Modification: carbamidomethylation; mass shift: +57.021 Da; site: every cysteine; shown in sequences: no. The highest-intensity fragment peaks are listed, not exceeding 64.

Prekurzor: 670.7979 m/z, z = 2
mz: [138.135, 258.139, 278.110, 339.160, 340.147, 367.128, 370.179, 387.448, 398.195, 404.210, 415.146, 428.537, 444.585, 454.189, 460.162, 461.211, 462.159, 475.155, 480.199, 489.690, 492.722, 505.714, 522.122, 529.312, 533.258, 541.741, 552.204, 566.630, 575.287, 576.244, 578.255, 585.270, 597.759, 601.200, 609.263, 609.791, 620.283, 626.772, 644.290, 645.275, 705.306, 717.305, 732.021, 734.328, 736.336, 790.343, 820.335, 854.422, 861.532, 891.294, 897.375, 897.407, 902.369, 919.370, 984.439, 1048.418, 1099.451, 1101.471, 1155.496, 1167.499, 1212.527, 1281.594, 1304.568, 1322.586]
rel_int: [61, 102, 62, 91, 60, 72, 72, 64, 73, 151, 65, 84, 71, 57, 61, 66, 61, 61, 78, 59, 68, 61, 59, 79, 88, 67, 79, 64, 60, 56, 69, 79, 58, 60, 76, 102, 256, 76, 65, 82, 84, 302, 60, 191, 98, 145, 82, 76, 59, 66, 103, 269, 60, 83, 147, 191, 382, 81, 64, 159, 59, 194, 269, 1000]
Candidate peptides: {"QIDSYNSEEQK": "99%"}
Mods: none; Formula: C55H85N15O24; Theoretical neutral mass: 1339.5892 Da; Backbone bonds with an ion: 8 of 10; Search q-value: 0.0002; Neutral mass: 1339.581 Da
Labelled peaks: b3-H2O at 339.160, b3-NH3 at 340.147, y3 at 404.210, int NSEE at 460.162, y8^2 at 492.722, y4 at 533.258, y10-H2O^2 at 597.759, y5 at 620.283, y6-NH3 at 717.305, y6 at 734.328, b7-H2O at 790.343, y7 at 897.407, b8-H2O at 919.370, y8 at 984.439, b9-H2O at 1048.418, y9 at 1099.451, y10 at 1212.527

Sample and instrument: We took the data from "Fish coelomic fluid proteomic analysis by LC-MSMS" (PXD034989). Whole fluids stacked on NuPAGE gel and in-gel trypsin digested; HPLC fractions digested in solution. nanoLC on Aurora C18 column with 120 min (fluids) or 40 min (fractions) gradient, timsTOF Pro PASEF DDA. Peptides were produced with trypsin as the protease. Instrument used: timsTOF Pro.